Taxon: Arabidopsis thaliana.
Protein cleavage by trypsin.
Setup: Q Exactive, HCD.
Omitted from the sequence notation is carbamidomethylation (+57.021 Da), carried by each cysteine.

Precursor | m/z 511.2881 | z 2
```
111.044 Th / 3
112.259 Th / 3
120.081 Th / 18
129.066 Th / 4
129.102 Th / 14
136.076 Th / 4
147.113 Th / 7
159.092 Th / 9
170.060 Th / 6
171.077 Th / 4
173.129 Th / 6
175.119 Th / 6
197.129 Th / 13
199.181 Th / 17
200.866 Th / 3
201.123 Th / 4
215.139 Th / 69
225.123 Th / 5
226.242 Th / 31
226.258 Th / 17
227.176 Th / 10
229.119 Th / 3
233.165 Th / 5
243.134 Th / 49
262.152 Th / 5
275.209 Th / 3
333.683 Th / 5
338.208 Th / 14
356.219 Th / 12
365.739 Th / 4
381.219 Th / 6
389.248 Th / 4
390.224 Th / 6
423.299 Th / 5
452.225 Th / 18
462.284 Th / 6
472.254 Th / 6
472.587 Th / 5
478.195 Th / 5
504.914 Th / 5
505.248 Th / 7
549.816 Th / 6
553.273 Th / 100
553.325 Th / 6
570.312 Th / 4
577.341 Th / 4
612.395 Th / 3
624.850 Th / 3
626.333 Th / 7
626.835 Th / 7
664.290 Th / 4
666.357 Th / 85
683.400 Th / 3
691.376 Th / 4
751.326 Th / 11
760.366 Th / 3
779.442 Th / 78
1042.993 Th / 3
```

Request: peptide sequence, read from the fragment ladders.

For the precursor at m/z 511.2881 in charge state 2+, the neutral mass is 1020.562 Da.

y ions read from the C-terminal end; the starting point is water plus a proton (19.018):
y1 175.119: +156.101 = R
y2 262.152: +87.033 = S
y3 452.225: +190.073 = W(+3.99)
y4 553.273: +101.048 = T
y5 666.357: +113.084 = L/I
y6 779.442: +113.085 = L/I
Beyond the last y ion, up to the whole peptide (MH+): 242.13 = possibly E + L/I, or K + N

b series, N-terminal residue first, counted from a proton (1.007):
b2 243.134: +242.127 = possibly E + L/I, or K + N
b3 356.219: +113.085 = L/I

What the steps support is <242.127>LLTW[Trp->Kynurenin]SR; they leave the rest open. Mass does not tell L from I, so L stands for either.

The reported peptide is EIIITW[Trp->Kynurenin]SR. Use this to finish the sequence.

The gap of 242.127 is EI, calculated 242.127.
Calculated mass 1020.560 Da; observed 1020.562 Da.

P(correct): 0.90
Explained peaks: 159.092 imm(W); 175.119 y1; 199.181 int(II-28); 215.139 a2; 225.123 b2-18; 227.176 int(II); 243.134 b2; 262.152 y2; 333.683 y5^2; 338.208 b3-18; 356.219 b3; 381.219 y6-18^2; 390.224 y6^2; 452.225 y3; 553.273 y4; 666.357 y5; 779.442 y6